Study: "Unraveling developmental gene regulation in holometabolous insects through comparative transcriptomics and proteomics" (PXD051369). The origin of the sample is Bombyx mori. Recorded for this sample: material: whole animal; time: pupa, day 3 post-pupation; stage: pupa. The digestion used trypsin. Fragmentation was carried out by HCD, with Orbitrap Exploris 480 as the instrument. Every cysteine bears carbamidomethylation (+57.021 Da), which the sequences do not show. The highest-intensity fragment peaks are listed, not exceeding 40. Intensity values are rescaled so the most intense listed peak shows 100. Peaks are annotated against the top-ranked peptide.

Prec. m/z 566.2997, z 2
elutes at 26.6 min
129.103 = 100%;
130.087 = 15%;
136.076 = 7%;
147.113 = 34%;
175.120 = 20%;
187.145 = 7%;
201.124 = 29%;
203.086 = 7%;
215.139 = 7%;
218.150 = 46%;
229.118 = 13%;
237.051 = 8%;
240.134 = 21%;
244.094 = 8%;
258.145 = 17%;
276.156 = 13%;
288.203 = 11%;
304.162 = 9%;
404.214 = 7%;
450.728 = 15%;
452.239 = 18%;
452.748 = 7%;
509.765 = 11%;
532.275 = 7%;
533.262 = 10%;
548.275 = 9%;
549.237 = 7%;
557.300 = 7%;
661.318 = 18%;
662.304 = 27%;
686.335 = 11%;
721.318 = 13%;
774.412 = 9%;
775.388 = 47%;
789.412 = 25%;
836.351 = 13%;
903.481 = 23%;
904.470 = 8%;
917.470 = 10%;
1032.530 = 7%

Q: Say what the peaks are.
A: [(147.11, "y1"), (218.15, "y2"), (404.21, "y4"), (533.26, "y5"), (662.30, "y6"), (775.39, "y7"), (903.48, "y8"), (452.24, "y8 2+"), (1032.53, "y9"), (229.12, "b2"), (129.10, "y1-H2O"), (130.09, "y1-NH3"), (201.12, "a2"), (557.30, "precursor-H2O 2+"), (240.13, "EK-H2O internal"), (258.15, "EK internal")]

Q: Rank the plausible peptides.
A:
- VEKLEEADAK (0.99)

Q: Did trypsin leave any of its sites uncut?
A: 1: after K3.

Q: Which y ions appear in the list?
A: y1, y2, y4, y5, y6, y7, y8 and y9.

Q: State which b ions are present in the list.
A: b2.